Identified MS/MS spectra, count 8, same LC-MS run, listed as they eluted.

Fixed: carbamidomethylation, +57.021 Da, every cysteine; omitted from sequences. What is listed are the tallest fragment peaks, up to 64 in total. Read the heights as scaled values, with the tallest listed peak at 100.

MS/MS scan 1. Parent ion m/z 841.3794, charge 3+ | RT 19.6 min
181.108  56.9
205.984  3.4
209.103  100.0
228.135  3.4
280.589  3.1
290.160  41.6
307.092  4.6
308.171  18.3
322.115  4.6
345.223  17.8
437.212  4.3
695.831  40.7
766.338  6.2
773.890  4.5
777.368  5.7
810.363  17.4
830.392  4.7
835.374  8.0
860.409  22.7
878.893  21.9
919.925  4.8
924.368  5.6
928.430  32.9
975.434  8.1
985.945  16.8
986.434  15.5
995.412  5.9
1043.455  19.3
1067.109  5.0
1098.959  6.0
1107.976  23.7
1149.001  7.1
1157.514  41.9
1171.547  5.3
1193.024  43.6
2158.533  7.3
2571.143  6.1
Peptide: HAVEDDVHNDSATRDEEQEGLR
Confidence: firm, 99%
Mods: none
Precursor error: +3.9 ppm
Matched intensity: 87%
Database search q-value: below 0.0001
Identified fragments: 345.223: y3, 860.409: y7, 975.434: y8, 695.831: y12 2+, 810.363: y14 2+, 878.893: y15 2+, 928.430: y16 2+, 985.945: y17 2+, 1043.455: y18 2+, 1107.976: y19 2+, 1157.514: y20 2+, 1193.024: y21 2+, 209.103: b2, 308.171: b3, 437.212: b4, 766.338: b7, 919.925: y16-NH3 2+, 1098.959: y19-H2O 2+, 1149.001: y20-NH3 2+, 290.160: b3-H2O, 181.108: a2, 835.374: precursor-H2O 3+

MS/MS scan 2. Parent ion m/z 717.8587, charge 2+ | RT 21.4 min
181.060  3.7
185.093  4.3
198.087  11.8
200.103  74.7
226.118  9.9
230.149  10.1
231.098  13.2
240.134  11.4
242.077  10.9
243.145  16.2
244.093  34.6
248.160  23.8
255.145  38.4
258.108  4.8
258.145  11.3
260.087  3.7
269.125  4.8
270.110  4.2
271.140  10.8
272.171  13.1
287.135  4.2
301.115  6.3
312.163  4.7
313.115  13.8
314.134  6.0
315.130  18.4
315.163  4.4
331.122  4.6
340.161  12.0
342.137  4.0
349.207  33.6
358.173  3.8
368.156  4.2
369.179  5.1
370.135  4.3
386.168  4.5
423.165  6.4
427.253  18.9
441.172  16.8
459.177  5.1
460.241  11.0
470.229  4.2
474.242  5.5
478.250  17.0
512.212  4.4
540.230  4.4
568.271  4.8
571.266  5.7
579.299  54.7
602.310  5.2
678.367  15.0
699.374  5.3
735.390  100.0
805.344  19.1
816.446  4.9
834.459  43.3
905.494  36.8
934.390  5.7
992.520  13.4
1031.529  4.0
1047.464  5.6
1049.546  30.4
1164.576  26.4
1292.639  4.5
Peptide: AAGADGSAVGVTETTK
Confidence: firm, 99%
Mods: none
Precursor error: +2.1 ppm
Matched intensity: 71%
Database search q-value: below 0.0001
Identified fragments: 248.160: y2, 349.207: y3, 478.250: y4, 579.299: y5, 678.367: y6, 735.390: y7, 834.459: y8, 905.494: y9, 992.520: y10, 1049.546: y11, 1164.576: y12, 1292.639: y14, 200.103: b3, 271.140: b4, 386.168: b5, 230.149: y2-H2O, 460.241: y4-H2O, 816.446: y8-H2O, 1031.529: y11-H2O, 368.156: b5-H2O, 512.212: b7-H2O, 243.145: a4, 358.173: a5, 231.098: internal-TE, 240.134: internal-SAV-H2O, 242.077: internal-DGS-H2O, 244.093: internal-GAD, 258.145: internal-SAV, 260.087: internal-DGS, 301.115: internal-GADG, 315.130: internal-AGAD, 331.122: internal-ADGS

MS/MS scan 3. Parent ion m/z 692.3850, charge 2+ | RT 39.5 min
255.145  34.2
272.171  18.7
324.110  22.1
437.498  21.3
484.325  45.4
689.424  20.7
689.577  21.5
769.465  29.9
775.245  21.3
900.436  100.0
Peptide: ITREDGIDVLPR
Confidence: good, 90%
Mods: none
Precursor error: +2.6 ppm
Matched intensity: 68%
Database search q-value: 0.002
Identified fragments: 272.171: y2, 484.325: y4, 769.465: y7, 900.436: b8, 255.145: y2-NH3

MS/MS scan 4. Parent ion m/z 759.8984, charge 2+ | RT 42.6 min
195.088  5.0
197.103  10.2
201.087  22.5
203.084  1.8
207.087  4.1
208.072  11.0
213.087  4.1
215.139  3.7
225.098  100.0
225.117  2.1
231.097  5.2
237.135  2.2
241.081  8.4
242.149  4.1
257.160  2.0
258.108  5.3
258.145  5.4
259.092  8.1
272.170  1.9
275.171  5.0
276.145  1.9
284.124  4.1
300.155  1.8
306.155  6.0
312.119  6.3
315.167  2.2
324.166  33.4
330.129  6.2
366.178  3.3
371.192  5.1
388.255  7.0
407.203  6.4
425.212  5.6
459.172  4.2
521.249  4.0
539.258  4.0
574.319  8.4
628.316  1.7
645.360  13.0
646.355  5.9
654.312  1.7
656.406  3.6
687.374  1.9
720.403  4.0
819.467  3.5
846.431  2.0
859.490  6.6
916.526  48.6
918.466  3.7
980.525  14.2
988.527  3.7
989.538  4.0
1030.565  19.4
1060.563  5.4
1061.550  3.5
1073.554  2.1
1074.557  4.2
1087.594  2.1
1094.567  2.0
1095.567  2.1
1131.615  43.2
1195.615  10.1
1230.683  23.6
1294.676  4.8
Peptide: SHVTNPYATLM(ox)LR
Confidence: good, 90%
Mods: oxidation on M11
Precursor error: +10.7 ppm
Matched intensity: 63%
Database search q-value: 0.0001
Identified fragments: 720.403: y6, 980.525: y8, 1094.567: y9, 1195.615: y10, 1294.676: y11, 225.098: b2, 324.166: b3, 425.212: b4, 539.258: b5, 656.406: y6-CH4SO, 819.467: y7-CH4SO, 916.526: y8-CH4SO, 1030.565: y9-CH4SO, 1131.615: y10-CH4SO, 1230.683: y11-CH4SO, 207.087: b2-H2O, 306.155: b3-H2O, 407.203: b4-H2O, 521.249: b5-H2O, 197.103: a2, 315.167: internal-VTN, 1095.567: y9 isotope
Likely co-fragmented peptide: AEEEAETLAGELQK [z=2] - 201.087: b2, 275.171: y2, 330.129: b3, 388.255: y3, 459.172: b4, 574.319: y5, 645.360: y6, 859.490: y8, 988.527: y9

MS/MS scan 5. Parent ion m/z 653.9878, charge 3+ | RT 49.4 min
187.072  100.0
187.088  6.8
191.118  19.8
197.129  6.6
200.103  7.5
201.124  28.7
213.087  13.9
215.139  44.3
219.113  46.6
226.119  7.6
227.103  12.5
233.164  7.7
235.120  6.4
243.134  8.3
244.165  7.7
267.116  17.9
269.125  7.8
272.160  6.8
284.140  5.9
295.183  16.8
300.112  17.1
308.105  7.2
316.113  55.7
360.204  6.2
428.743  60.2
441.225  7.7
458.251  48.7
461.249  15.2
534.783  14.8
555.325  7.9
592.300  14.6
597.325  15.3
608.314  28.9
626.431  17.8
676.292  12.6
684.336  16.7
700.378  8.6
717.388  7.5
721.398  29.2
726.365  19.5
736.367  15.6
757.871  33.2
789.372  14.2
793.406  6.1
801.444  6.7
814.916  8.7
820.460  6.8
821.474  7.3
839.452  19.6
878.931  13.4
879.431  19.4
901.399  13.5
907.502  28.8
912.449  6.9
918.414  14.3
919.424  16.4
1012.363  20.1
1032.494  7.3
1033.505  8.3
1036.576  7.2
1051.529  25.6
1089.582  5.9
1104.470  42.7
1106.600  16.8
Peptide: GEELFCRPDLERPWR
Confidence: good, 90%
Mods: only the fixed ones
Precursor error: -0.3 ppm
Matched intensity: 50%
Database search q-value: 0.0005
Identified fragments: 458.251: y3, 428.743: y6 2+, 534.783: y8 2+, 187.072: b2, 316.113: b3, 1104.470: b9, 441.225: y3-NH3, 597.325: y4-NH3, 726.365: y5-NH3, 839.452: y6-NH3, 1051.529: y8-NH3, 684.336: y10-NH3 2+, 757.871: y11-NH3 2+, 878.931: y13-NH3 2+, 213.087: internal-PD, 215.139: internal-EL-CO, 243.134: internal-EL, 284.140: internal-PW, 308.105: internal-FC, 879.431: y13-NH3 2+ isotope

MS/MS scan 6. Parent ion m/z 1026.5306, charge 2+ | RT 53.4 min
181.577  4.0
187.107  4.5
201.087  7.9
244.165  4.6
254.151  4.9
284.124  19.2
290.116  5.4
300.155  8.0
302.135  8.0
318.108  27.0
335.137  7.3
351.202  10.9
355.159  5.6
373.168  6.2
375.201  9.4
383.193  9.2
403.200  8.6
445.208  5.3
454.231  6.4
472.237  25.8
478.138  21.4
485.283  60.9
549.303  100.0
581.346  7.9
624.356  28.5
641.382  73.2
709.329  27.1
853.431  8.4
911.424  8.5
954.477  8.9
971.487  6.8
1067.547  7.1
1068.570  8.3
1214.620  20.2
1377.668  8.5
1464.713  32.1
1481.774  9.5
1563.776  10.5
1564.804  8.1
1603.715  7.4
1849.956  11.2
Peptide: VAETAVSYFITNDRPNVR
Confidence: good, 90%
Mods: none
Precursor error: +1.5 ppm
Matched intensity: 56%
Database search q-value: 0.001
Identified fragments: 485.283: y4, 641.382: y5, 971.487: y8, 1481.774: y12, 300.155: b3, 472.237: b5, 624.356: y5-NH3, 853.431: y7-NH3, 954.477: y8-NH3, 1067.547: y9-NH3, 1214.620: y10-NH3, 1377.668: y11-NH3, 1464.713: y12-NH3, 1563.776: y13-NH3, 383.193: b4-H2O, 454.231: b5-H2O, 187.107: internal-VS, 201.087: internal-AE, 284.124: internal-AET-H2O, 302.135: internal-AET, 373.168: internal-AETA

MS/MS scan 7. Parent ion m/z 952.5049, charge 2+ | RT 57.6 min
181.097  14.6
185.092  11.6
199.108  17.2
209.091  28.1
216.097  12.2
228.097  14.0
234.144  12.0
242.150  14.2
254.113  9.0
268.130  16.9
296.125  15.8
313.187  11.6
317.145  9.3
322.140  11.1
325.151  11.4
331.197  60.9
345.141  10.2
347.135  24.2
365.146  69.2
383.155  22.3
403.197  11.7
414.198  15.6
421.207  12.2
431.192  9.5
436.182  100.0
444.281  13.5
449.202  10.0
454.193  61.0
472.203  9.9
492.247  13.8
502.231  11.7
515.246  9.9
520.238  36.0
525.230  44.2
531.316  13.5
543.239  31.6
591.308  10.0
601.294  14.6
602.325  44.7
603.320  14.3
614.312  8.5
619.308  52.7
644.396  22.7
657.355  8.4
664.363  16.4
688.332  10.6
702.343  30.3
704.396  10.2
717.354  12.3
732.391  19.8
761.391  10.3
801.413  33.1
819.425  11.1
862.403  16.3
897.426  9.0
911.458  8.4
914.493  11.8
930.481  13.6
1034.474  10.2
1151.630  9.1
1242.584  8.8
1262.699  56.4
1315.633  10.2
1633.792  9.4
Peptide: EPSSAAVPTSYAVLSLPSK
Confidence: good, 90%
Mods: none
Precursor error: +0.7 ppm
Matched intensity: 46%
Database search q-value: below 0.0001
Identified fragments: 234.144: y2, 331.197: y3, 444.281: y4, 531.316: y5, 644.396: y6, 1262.699: y12, 472.203: b5, 543.239: b6, 313.187: y3-H2O, 209.091: b2-H2O, 296.125: b3-H2O, 383.155: b4-H2O, 454.193: b5-H2O, 525.230: b6-H2O, 199.108: a2, 515.246: a6, 242.150: internal-AAV, 317.145: internal-SSAA, 322.140: internal-SYA, 414.198: internal-PSSAA, 421.207: internal-SYAV, 449.202: internal-PTSY, 520.238: internal-PTSYA, 619.308: internal-PTSYAV

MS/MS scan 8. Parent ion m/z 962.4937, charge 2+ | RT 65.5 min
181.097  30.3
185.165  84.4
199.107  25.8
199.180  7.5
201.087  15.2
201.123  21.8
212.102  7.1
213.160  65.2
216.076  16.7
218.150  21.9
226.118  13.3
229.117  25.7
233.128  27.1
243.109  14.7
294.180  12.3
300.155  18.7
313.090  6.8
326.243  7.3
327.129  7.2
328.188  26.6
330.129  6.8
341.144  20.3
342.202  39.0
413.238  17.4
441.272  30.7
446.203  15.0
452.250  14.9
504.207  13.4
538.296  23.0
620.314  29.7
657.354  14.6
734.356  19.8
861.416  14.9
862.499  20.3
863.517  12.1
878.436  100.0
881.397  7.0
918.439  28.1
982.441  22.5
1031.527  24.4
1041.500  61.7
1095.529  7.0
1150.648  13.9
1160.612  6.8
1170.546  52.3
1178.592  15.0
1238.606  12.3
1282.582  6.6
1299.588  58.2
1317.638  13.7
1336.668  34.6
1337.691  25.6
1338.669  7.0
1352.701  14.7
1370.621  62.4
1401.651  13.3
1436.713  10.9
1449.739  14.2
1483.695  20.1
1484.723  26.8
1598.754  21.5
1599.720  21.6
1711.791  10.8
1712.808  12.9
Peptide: LVLDLAEEYPNEYLSR
Confidence: firm, 99%
Mods: none
Precursor error: +5.3 ppm
Matched intensity: 57%
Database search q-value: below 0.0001
Identified fragments: 538.296: y4, 878.436: y7, 1041.500: y8, 1170.546: y9, 1299.588: y10, 1370.621: y11, 1483.695: y12, 1598.754: y13, 1711.791: y14, 213.160: b2, 326.243: b3, 441.272: b4, 861.416: y7-NH3, 1282.582: y10-NH3, 185.165: a2, 201.087: internal-AE, 201.123: internal-LS, 212.102: internal-PN, 229.117: internal-LD, 300.155: internal-DLA, 328.188: internal-VLD, 330.129: internal-AEE, 341.144: internal-PNE, 342.202: internal-LDL, 413.238: internal-LDLA, 504.207: internal-EYPN, 1712.808: y14 isotope

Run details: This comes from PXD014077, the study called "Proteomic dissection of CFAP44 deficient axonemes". The sample was obtained from Leishmania mexicana MHOM/GT/2001/U1103. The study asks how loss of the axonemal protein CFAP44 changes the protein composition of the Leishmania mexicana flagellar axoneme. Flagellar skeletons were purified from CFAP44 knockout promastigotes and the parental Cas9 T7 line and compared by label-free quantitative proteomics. Protease used: trypsin. The mass spectrometer used was Q Exactive, with HCD as the fragmentation method.